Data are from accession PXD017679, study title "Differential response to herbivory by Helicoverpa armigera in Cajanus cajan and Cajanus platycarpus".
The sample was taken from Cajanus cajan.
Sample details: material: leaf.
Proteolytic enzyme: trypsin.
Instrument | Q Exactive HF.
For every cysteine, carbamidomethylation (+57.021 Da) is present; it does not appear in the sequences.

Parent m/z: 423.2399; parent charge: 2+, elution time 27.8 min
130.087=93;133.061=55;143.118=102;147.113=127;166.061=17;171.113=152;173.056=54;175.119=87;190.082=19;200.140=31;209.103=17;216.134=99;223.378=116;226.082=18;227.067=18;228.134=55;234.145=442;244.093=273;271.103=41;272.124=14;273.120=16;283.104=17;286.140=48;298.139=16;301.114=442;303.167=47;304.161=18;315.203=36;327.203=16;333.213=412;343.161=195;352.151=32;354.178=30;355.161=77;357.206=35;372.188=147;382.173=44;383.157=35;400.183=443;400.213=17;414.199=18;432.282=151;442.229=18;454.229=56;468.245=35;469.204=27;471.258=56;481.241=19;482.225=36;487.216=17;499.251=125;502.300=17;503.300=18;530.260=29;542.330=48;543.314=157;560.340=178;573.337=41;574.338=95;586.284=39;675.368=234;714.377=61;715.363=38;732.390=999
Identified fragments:
mz,ion
732.390,y7
400.183,int GDQV
301.114,int GDQ
234.145,y2
333.213,y3
244.093,int DQ
675.368,y6
343.161,int DQV
560.340,y5
543.314,y5-NH3
171.113,b2
432.282,y4
147.113,y1
143.118,a2
216.134,y2-H2O
130.087,y1-NH3
714.377,y7-H2O
228.134,int QV
173.056,int GD
286.140,b3
542.330,y5-H2O
715.363,y7-NH3
315.203,y3-H2O
200.140,int QV-CO
414.199,b4
442.229,int DQVV
327.203,int QVV
Top candidate: LGDQVVSK
How sure: 99%
Mods: none
Chemical formula: C36H64N10O13
Calculated monoisotopic mass: 844.4654 Da
Mass error: -0.2 ppm
Intensity explained: 76%
Species: Cajanus cajan
Neutral mass: 844.465 Da
Order not fixed by the main ion series: none